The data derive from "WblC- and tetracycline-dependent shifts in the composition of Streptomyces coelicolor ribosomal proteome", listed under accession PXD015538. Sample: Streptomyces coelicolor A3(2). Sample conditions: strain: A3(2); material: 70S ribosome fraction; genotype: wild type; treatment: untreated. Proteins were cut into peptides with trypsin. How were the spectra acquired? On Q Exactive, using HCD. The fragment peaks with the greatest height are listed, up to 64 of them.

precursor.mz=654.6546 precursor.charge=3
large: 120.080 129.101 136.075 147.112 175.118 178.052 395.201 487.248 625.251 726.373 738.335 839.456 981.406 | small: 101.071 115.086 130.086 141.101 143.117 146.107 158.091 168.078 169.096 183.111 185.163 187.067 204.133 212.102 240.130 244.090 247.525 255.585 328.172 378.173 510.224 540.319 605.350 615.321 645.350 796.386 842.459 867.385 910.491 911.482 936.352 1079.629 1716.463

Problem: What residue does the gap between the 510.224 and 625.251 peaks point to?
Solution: Observed 115.027, residue mass 115.027, matched to aspartate (D).

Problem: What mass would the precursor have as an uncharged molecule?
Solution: 1960.942 Da, where the mass equals 3 times (m/z − 1.00728).

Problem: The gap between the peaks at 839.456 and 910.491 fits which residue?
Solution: A residue mass of 71.037, that of alanine (A), matches the observed gap of 71.035.

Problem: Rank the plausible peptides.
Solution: KGSVDPAALAADQLDDYGR
ID confidence: 0.99

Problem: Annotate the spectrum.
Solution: 101.071 -> imm. Q | 136.075 -> imm. Y | 158.091 -> y1-NH3 | 169.096 -> b2-NH3 | 175.118 -> y1 | 240.130 -> int PAA | 244.090 -> int DQ | 328.172 -> b7²⁺ | 378.173 -> y3-NH3 | 395.201 -> y3 | 487.248 -> b5 | 510.224 -> y4 | 625.251 -> y5 | 726.373 -> b8 | 738.335 -> y6 | 839.456 -> b9 | 910.491 -> b10

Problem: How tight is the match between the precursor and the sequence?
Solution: -3.6 ppm, based on a calculated m/z of 654.6570.

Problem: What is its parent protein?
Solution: DUF2252 domain-containing protein (SCO3841, Q9XA23), residues 425 to 443.